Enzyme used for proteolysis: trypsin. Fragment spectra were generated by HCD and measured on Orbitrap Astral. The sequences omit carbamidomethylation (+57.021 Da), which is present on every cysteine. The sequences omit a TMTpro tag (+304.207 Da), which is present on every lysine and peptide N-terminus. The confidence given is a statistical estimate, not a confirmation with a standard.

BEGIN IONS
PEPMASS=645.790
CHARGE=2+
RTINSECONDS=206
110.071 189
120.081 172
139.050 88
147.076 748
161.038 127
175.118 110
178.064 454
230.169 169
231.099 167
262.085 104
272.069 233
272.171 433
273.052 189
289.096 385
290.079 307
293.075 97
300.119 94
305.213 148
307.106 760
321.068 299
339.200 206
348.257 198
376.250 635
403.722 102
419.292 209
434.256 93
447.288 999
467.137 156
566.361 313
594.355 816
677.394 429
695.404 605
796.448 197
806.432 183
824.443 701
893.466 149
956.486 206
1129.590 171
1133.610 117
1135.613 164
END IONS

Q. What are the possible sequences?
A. {"AAFTECCQ": "99%"}

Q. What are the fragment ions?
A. 147.076 = y1, 307.106 = y2, 467.137 = y3, 376.250 = b1, 447.288 = b2, 594.355 = b3, 695.404 = b4, 824.443 = b5, 289.096 = y2-18, 290.079 = y2-17, 677.394 = b4-18, 806.432 = b5-18, 348.257 = a1, 419.292 = a2, 566.361 = a3, 796.448 = a5, 293.075 = int(CC-28), 321.068 = int(CC), 120.081 = F immonium, 305.213 = cleaved tag

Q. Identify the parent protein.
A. Albumin (ALB, P02768), residues 187 to 194.

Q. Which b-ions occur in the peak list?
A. b1, b2, b3, b4 and b5.

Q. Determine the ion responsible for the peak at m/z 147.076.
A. m/z 147.076 corresponds to y1, i.e. the last residue (Q), charge 1+.